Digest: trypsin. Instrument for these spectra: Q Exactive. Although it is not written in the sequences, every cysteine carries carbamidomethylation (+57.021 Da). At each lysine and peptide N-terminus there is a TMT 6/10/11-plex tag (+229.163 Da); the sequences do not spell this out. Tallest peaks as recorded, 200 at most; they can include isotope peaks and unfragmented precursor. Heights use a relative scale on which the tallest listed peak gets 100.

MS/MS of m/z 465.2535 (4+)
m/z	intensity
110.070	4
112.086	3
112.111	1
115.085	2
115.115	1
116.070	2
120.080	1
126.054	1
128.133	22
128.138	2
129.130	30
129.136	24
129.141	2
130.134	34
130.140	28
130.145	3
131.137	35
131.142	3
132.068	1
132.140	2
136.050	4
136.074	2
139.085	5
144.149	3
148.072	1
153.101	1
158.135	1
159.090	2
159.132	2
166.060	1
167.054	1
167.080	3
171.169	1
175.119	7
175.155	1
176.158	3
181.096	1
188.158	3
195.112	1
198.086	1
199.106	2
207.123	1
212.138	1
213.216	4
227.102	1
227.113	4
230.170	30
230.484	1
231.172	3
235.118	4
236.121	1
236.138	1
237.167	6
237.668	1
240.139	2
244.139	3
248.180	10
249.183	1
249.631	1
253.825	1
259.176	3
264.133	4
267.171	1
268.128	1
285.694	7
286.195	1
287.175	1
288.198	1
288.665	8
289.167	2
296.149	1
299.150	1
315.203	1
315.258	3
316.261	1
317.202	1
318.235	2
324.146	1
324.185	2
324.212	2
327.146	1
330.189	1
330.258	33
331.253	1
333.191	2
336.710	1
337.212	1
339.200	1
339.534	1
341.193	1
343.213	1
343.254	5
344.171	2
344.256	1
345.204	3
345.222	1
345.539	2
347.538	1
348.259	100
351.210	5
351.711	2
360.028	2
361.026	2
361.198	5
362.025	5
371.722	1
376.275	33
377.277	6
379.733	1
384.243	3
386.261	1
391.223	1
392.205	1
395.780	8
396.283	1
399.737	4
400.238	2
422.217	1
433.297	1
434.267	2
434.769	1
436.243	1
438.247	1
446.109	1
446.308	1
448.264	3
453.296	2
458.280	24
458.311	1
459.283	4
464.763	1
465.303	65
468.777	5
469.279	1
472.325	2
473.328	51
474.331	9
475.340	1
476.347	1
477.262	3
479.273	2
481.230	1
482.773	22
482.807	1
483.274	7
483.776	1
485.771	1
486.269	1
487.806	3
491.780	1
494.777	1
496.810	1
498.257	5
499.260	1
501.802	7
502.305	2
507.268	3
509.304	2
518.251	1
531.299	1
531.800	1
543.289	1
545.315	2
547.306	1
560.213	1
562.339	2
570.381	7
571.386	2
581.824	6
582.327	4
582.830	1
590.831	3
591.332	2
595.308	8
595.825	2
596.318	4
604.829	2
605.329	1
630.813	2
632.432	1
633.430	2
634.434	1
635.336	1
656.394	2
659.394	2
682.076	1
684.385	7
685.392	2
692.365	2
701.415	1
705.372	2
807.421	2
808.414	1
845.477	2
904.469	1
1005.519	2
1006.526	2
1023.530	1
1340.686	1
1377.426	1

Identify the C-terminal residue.
That is lysine (K).

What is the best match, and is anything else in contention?
IDSRPPS(+79.97)PEPPK
Chance of being right: 0.99

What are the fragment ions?
112.086: imm. R-NH3, 128.133: reporter ion, 128.138: reporter ion, 129.130: reporter ion, 129.136: reporter ion, 129.141: reporter ion, 130.134: reporter ion, 130.140: reporter ion, 130.145: reporter ion, 131.137: reporter ion, 131.142: reporter ion, 132.140: reporter ion+i, 230.170: whole tag, 231.172: whole tag+i, 237.167: y2^2, 237.668: y2^2+i, 285.694: y3^2, 286.195: y3^2+i, 315.258: a1, 316.261: a1+i, 341.193: int(SRP), 343.254: b1, 344.256: b1+i, 351.210: b4^2, 351.711: b4^2+i, 376.275: y1, 377.277: y1+i, 391.223: b5-NH3^2, 399.737: b5^2, 400.238: b5^2+i, 438.247: int(SRPP), 448.264: b6^2, 458.280: b2, 459.283: b2+i, 473.328: y2, 474.331: y2+i, 482.773: b7-H3PO4^2, 483.274: b7-H3PO4^2+i, 483.776: b7-H3PO4^2+2i, 531.299: b8-H3PO4^2, 531.800: b8-H3PO4^2+i, 545.315: b3, 570.381: y3, 571.386: y3+i, 595.825: b9-H3PO4^2, 684.385: b4-NH3, 685.392: b4-NH3+i, 701.415: b4

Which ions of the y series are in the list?
y1, y2 and y3.